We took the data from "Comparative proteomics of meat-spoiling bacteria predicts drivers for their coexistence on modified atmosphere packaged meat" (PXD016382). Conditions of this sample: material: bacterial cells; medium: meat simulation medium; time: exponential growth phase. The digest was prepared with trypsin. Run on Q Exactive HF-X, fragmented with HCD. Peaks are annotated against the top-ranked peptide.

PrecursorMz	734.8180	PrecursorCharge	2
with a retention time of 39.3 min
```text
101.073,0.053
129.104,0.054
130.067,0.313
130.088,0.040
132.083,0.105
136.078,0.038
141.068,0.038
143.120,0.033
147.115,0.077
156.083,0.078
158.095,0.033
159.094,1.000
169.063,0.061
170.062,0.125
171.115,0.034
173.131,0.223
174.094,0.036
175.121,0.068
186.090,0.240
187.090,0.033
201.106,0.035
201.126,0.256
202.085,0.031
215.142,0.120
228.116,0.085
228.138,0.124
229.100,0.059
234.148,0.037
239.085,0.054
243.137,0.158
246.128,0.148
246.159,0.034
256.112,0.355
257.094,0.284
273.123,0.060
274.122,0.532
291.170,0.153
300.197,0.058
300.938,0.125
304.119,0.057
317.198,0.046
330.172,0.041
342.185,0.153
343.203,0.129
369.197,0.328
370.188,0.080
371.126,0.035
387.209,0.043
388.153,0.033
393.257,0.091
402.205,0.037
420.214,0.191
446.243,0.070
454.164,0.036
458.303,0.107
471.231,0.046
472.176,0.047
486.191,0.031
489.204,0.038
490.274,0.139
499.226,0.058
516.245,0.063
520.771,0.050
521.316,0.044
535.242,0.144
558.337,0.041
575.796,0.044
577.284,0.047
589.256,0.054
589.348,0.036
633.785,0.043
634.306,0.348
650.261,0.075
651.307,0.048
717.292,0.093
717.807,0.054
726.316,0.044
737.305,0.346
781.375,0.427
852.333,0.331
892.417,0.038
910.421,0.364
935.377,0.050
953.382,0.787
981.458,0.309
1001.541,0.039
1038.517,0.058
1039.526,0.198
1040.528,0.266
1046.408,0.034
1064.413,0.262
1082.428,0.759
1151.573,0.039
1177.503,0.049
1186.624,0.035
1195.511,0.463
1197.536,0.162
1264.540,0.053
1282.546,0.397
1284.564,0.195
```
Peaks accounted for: 129.104 -> y1-H2O, 130.088 -> y1-NH3, 147.115 -> y1, 159.094 -> imm(W), 173.131 -> internal-SI-CO, 201.126 -> internal-SI, 215.142 -> internal-IE-CO, 234.148 -> y2, 243.137 -> internal-IE, 246.128 -> a2, 256.112 -> b2-H2O, 274.122 -> b2, 291.170 -> y3, 304.119 -> internal-TDS, 330.172 -> internal-SIE, 369.197 -> b3-H2O, 387.209 -> b3, 402.205 -> y4-H2O, 420.214 -> y4, 535.242 -> y5, 589.256 -> y11-H2O++, 737.305 -> y7, 852.333 -> y8, 935.377 -> y9-H2O, 953.382 -> y9, 1064.413 -> y10-H2O, 1082.428 -> y10, 1177.503 -> y11-H2O, 1195.511 -> y11, 1264.540 -> y12-H2O, 1282.546 -> y12
Best hit: WSIETDSDDEGSK
ID confidence: almost certain, 99%
Modified residues: none
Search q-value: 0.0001
Organism: Carnobacterium maltaromaticum
Measured neutral mass: 1467.621 Da
Residues whose order the peaks leave open: S7-D8
Probably mixed in: ANSDTAEFGMEAAR/2 at m/z 735.33, with 175.121 -> y1, 186.090 -> b2, 246.159 -> y2, 273.123 -> b3, 317.198 -> y3, 388.153 -> b4, 446.243 -> y4, 489.204 -> b5, 577.284 -> y5, 634.306 -> y6, 781.375 -> y7, 910.421 -> y8, 981.458 -> y9, 1197.536 -> y11, 1284.564 -> y12